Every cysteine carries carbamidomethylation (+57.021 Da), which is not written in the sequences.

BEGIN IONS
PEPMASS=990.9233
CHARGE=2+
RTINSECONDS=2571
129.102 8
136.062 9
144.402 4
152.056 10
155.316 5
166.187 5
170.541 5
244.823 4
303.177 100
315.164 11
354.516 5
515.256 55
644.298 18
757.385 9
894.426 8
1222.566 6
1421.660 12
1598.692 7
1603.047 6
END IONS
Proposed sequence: NSLM(ox)SLS(ph)EEHLEPDQR
Confidence: 0.45
Other contenders: NSLM(ox)S(ph)LSEEHLEPDQR (prob. 0.40)
Species: Mus musculus
Precursor neutral mass: 1979.832 Da
Peak assignments (best match): {"y2+": 303.177, "b3+": 315.164, "y4+": 515.256, "y5+": 644.298, "y6+": 757.385, "y7+": 894.426, "y12-H3PO4+": 1421.660}

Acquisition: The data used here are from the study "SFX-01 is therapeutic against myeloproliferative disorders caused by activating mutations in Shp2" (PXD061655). The sample comes from Mus musculus. Recorded for this sample: material: CD11b+ myeloid bone marrow cells; genotype: Ptpn11 D61G heterozygous; time: 2 h; medium: serum-free medium; extract: TiO2-enriched phosphopeptides. Digestion was done with trypsin. Instrument = Q Exactive.